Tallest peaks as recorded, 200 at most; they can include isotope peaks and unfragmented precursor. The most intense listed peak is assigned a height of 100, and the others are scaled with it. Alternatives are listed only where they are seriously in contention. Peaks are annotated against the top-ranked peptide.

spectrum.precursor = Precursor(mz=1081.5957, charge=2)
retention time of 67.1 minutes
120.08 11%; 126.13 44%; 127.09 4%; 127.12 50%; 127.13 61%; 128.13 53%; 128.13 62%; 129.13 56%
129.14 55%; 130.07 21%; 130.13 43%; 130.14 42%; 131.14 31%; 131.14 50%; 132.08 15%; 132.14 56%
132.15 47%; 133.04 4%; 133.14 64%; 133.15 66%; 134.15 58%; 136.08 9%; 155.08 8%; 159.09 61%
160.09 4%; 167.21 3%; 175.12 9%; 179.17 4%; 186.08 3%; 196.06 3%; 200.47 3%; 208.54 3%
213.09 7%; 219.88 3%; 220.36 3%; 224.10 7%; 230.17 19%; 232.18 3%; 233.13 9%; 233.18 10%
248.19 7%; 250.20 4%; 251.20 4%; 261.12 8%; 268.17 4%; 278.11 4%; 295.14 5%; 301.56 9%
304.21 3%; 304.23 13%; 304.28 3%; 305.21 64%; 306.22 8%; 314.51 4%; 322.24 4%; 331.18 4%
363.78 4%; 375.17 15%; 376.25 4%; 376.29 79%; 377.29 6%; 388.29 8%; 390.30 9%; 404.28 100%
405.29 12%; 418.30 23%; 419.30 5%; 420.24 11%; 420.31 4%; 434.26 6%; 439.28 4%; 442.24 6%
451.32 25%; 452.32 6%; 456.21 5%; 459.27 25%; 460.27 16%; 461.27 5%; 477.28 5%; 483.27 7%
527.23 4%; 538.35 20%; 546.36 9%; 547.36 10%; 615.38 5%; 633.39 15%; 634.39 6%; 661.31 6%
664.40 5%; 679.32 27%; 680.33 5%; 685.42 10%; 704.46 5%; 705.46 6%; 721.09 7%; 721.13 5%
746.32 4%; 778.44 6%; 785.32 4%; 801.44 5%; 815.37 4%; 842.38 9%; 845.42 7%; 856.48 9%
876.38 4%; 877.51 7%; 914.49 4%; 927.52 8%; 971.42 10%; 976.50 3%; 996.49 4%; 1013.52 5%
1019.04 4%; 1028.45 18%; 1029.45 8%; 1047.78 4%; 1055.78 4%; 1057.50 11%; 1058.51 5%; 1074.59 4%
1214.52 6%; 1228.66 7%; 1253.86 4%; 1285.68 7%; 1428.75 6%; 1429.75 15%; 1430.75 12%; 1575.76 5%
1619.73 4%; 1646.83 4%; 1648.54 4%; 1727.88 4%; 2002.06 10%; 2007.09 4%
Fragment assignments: immonium F (120.08); tag reporter (126.13); tag reporter (127.12); tag reporter (127.13); tag reporter (128.13); tag reporter (128.13); tag reporter (129.13); tag reporter (129.14); tag reporter (130.13); tag reporter (130.14); tag reporter (131.14); tag reporter (131.14); tag reporter (132.14); tag reporter (132.15); tag reporter (133.14); tag reporter (133.15); tag reporter (134.15); immonium Y (136.08); whole tag (305.21); whole tag 13C (306.22); internal PYN (375.17); a1 (376.29); a1 13C (377.29); b1 (404.28); b1 13C (405.29); y1 (451.32); y1 13C (452.32); y2 (538.35); b3 (664.40); y3 (685.42); b4 (778.44); y5 (856.48); b5 (877.51); y6 (927.52); y7 (1074.59); y9 (1228.66); y10 (1285.68)
Proposed sequence: (+304.21)-VPYNVGPGFAGNFSK(+304.21), probability 99%
Modifications: a TMTpro tag on the N-terminus and a TMTpro tag on K15
Elemental formula: C89[13C]14H154N20[15N]4O26
Theoretical neutral mass: 2161.1817 Da
Matched intensity: 63%
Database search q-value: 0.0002
Protein match: Glutamate carboxypeptidase 2 (Folh1, P70627)
Protein positions: 327-341
Neutral mass: 2161.177 Da
Stretches of unproven order: P2-Y3, P7-G8, G11-N12

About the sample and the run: The sample under study is from Rattus norvegicus. The peptides come from proteins digested with trypsin. The instrument in this experiment was Orbitrap Fusion; ions were fragmented by HCD.